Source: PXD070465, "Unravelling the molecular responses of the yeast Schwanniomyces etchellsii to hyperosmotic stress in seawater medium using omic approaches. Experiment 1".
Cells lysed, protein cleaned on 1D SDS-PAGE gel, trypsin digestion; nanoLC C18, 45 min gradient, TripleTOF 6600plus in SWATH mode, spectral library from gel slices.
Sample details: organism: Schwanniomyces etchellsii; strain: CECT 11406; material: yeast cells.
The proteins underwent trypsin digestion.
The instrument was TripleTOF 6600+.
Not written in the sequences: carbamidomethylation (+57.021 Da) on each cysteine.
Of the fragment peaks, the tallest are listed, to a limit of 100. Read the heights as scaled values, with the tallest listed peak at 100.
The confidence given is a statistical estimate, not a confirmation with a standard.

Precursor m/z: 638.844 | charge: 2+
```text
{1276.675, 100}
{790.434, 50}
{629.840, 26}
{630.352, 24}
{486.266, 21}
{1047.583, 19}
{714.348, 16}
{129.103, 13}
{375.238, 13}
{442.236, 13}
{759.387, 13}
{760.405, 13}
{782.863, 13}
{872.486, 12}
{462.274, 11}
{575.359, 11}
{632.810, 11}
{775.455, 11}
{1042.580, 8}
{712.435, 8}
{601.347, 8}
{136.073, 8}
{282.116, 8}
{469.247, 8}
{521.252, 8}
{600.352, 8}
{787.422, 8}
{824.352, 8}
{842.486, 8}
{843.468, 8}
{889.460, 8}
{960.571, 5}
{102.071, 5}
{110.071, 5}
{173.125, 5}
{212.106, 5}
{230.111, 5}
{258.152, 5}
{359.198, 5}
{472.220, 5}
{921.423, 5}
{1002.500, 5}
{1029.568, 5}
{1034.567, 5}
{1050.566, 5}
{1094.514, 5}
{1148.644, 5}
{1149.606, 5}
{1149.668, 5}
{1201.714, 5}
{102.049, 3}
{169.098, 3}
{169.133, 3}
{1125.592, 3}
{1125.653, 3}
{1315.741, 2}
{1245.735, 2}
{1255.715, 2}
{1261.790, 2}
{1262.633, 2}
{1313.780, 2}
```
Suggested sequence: QTSGINTLSSLR 0.99
Mods: none
Molecular formula: C52H93N17O20
Theoretical neutral mass: 1275.6783 Da
Bonds covered: 7 of 11
Order not fixed by the main ion series: G4-I5, N6-T7, S10-R12
Peak labels:
b2-H2O 212.106
b2 230.111
int(TSGI) 359.198
y3 375.238
y4 462.274
b5-H2O 469.247
y5 575.359
precursor-H2O^2 629.840
y7 790.434
y9 960.571
y10-H2O 1029.568
y10 1047.583
y11 1148.644